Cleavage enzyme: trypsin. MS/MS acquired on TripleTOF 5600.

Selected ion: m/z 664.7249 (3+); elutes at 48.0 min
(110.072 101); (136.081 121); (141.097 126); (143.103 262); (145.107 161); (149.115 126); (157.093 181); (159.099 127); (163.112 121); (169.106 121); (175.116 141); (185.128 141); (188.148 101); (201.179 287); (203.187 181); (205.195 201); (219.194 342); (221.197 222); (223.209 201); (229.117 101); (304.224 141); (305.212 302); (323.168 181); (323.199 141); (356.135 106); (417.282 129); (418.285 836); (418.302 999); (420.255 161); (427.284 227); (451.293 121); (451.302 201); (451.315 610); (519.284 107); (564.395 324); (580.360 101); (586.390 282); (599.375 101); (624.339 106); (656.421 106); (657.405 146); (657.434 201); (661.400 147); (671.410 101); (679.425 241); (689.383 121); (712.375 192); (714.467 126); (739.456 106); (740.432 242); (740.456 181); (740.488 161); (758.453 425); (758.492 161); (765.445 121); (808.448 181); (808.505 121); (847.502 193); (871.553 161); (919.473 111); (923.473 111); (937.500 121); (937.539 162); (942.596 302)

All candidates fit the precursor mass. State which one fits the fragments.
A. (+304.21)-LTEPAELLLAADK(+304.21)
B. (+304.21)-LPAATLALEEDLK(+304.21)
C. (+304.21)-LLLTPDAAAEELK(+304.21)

B; (+304.21)-LPAATLALEEDLK(+304.21). Matched b and y ions: 2 for A, 9 for B and 4 for C.

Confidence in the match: secure
Marked peaks:
| m/z | ion |
|---|---|
| 418.302 | b1 |
| 451.315 | y1 |
| 564.395 | y2 |
| 305.212 | tag ion |
| 942.596 | b7 |
| 586.390 | b3 |
| 679.425 | y3 |
| 657.434 | b4 |
| 740.456 | b5-H2O |
| 871.553 | b6 |
| 937.500 | y5 |